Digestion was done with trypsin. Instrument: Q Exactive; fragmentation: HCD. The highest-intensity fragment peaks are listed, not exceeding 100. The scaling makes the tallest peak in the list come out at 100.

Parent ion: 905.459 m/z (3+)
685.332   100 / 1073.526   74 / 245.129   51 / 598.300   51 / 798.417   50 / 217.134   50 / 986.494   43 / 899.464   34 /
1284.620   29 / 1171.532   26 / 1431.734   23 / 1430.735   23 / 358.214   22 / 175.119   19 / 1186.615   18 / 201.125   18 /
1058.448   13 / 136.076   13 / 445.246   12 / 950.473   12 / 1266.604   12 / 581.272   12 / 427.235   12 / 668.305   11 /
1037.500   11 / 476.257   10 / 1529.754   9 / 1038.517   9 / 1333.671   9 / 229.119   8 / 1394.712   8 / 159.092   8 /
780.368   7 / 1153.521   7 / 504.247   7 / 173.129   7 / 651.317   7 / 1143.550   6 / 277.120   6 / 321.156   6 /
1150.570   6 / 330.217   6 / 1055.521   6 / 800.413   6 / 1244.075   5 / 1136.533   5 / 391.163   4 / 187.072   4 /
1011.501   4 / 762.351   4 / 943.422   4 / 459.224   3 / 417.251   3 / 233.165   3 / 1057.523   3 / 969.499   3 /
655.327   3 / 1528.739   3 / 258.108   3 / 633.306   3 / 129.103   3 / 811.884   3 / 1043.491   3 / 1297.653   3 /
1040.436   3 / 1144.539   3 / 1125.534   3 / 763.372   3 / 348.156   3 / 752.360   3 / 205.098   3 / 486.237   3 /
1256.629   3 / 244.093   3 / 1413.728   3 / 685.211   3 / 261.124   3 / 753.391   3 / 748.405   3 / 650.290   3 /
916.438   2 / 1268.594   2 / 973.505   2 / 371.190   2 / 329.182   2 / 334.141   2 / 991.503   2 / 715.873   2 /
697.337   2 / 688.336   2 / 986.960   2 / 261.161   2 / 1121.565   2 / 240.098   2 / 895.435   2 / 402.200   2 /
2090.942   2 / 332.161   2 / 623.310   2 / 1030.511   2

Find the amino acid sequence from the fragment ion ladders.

A precursor at m/z 905.459 with charge 3+ means a neutral mass of 2713.355 Da.

y ladder (C-terminus first), start = water + proton (19.018):
y1 175.119: +156.101 = R
y? 598.300: +423.181 = a gap, not read here
y? 685.332: +87.032 = S
y? 798.417: +113.085 = L/I
y? 899.464: +101.047 = T
y? 986.494: +87.030 = S
y? 1073.526: +87.032 = S
y? 1186.615: +113.089 = L/I
y? 1333.671: +147.056 = F
y? 1430.735: +97.064 = P
Taking the last y ion from MH+ leaves 1283.63 = a gap, not read here

b-ion series, N-terminus onward, starting at 1.007 (a proton):
b2 205.098: +204.091 = a gap, perhaps F + G
b3 334.141: +129.043 = E
b4 391.163: +57.022 = G
b5 504.247: +113.084 = L/I
b6 651.317: +147.070 = F
b8 943.422: +292.105 = a gap, perhaps E + Y
b9 1058.448: +115.026 = D
b10 1171.532: +113.084 = L/I
b11 1284.620: +113.088 = L/I
b13 1528.739: +244.119 = a gap, perhaps F + P, or L/I + M

That gives [204.091 Da]EGLF[292.105 Da]DLLPFLSSTLS[423.181 Da]R; these steps do not settle the rest. Mass does not tell L from I, so L stands for either.

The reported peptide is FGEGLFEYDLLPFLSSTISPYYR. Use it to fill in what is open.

204.091: FG, 204.090 by calculation
292.105: EY, 292.106 by calculation
423.181: PYY, 423.179 by calculation
Its calculated mass is 2713.332 Da, and the precursor gives 2713.355.

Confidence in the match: high, 99%
Peaks accounted for: [(136.076, "immonium Y"), (173.129, "LS-CO internal"), (175.119, "y1+"), (187.072, "GE internal"), (201.125, "LS internal"), (205.098, "b2+"), (217.134, "PF-CO internal"), (229.119, "DL internal"), (233.165, "LF-CO internal"), (244.093, "GEG internal"), (245.129, "PF internal"), (261.124, "PY internal"), (261.161, "LF internal"), (277.120, "FE internal"), (321.156, "y2-NH3+"), (334.141, "b3+"), (348.156, "SPY internal"), (358.214, "LPF internal"), (391.163, "b4+"), (445.246, "PFLS internal"), (486.237, "b5-H2O+"), (504.247, "b5+"), (581.272, "y4-NH3+"), (598.300, "y4+"), (633.306, "b6-H2O+"), (651.317, "b6+"), (668.305, "y5-NH3+"), (685.332, "y5+"), (715.873, "y12++"), (762.351, "b7-H2O+"), (798.417, "y6+"), (899.464, "y7+"), (943.422, "b8+"), (986.494, "y8+"), (1040.436, "b9-H2O+"), (1055.521, "y9-H2O+"), (1058.448, "b9+"), (1073.526, "y9+"), (1153.521, "b10-H2O+"), (1171.532, "b10+"), (1186.615, "y10+"), (1256.629, "a11+"), (1266.604, "b11-H2O+"), (1284.620, "b11+"), (1333.671, "y11+"), (1430.735, "y12+"), (1431.734, "y12+ iso1"), (1528.739, "b13+")]